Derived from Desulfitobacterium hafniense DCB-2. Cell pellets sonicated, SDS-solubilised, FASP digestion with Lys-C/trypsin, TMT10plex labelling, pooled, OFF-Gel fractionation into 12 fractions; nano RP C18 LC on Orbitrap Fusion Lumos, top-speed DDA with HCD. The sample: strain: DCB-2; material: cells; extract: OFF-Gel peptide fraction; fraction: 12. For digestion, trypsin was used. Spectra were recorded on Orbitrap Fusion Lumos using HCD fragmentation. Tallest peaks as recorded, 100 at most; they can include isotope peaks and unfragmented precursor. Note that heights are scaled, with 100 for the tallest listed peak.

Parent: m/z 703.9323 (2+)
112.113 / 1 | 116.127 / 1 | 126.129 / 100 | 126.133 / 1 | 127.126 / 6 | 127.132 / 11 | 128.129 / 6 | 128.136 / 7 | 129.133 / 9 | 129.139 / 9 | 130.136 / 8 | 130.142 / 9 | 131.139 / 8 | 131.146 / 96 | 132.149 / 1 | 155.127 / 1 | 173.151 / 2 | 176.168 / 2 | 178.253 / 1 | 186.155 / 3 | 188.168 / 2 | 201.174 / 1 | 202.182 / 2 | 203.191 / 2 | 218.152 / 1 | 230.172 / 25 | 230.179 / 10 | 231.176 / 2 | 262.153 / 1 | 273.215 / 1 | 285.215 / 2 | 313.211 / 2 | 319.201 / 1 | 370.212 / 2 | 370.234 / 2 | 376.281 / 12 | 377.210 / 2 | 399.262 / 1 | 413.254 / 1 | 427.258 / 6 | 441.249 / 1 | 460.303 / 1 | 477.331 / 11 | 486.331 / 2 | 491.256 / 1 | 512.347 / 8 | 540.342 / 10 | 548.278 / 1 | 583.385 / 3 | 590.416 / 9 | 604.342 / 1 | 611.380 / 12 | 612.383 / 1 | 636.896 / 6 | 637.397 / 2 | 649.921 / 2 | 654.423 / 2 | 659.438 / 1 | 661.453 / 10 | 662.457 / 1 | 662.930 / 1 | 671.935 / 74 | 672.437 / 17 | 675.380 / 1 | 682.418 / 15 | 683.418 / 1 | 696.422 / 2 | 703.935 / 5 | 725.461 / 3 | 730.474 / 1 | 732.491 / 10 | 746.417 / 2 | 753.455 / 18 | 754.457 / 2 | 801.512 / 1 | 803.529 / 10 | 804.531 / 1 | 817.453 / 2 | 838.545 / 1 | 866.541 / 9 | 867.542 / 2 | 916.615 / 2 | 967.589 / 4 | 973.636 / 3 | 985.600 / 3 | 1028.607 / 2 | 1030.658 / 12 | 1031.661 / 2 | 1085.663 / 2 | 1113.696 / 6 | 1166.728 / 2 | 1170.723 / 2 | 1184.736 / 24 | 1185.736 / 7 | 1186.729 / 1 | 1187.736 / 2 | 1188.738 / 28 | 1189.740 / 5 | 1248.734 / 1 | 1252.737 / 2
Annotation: y1+ (376.28), y2+ (477.33), y3+ (590.42), y4+ (661.45), y5+ (732.49), y6+ (803.53), y7+ (916.62), y8+ (973.64), y9+ (1030.66), b1+ (377.21), b3+ (491.26), b4+ (604.34), b5+ (675.38), b6+ (746.42), b7+ (817.45), y2-NH3+ (460.30), b2-CH4SO+ (370.23), b3-CH4SO+ (427.26), b4-CH4SO+ (540.34), b5-CH4SO+ (611.38), b6-CH4SO+ (682.42), b7-CH4SO+ (753.46), b8-CH4SO+ (866.54), b9-CH4SO+ (967.59), parent-CH4SO++ (671.94), parent++ (703.94), intact tag (230.17), reporter ion (126.13), reporter ion (126.13), reporter ion (127.13), reporter ion (127.13), reporter ion (128.13), reporter ion (128.14), reporter ion (129.13), reporter ion (129.14), reporter ion (130.14), reporter ion (130.14), reporter ion (131.14), reporter ion (131.15), reporter ion isotope (132.15), intact tag isotope (231.18), b5-CH4SO+ isotope (612.38), y4+ isotope (662.46), parent-CH4SO++ isotope (672.44), b6-CH4SO+ isotope (683.42), b7-CH4SO+ isotope (754.46), y6+ isotope (804.53), b8-CH4SO+ isotope (867.54), y9+ isotope (1031.66)
Best match: [TMT6plex]-M[Oxidation]GGLAAALTK[TMT6plex]
How sure: 99%
Other candidates: none
Calculated mass: 1405.8369 Da
Precursor error: +9.4 ppm
Explained intensity: 77%
Cleavages seen: 9 of 9
Protein: Phosphoribosylformylglycinamidine synthase (Dhaf_1471, B8FNZ8)
Location: 898-907
Neutral mass: 1405.850 Da
Residues the ladder does not order: none